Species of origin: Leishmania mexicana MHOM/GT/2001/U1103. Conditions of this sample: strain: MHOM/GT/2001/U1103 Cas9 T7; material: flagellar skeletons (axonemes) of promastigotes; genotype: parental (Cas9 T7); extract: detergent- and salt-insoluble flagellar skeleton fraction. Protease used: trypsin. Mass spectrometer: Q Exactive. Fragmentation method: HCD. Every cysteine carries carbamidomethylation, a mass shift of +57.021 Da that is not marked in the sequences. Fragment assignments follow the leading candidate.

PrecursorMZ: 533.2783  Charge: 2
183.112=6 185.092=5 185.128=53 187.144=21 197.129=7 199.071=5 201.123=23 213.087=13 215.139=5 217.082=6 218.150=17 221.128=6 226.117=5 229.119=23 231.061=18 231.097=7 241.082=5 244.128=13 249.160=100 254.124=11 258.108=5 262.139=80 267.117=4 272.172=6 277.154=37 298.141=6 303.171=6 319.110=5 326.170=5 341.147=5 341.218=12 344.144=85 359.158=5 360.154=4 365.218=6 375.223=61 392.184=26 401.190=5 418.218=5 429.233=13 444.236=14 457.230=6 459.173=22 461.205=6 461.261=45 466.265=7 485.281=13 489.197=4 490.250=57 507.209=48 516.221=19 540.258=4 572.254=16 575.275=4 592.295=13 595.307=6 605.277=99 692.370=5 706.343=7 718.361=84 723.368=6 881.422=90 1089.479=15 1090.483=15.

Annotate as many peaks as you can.
262.139 → y2 +DK
375.223 → y3 +L
490.250 → y4 +D
605.277 → y5 +D
718.361 → y6 +L
881.422 → y7 +Y
185.128 → b2 +AL
244.128 → y2-18
201.123 → int. LD-28
229.119 → int. LD
231.061 → int. DD
249.160 → int. LY-28
277.154 → int. LY
344.144 → int. LDD
392.184 → int. YLD
457.230 → int. LDDL
459.173 → int. DDLD
507.209 → int. YLDD

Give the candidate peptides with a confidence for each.
ALYLDDLDK [confident]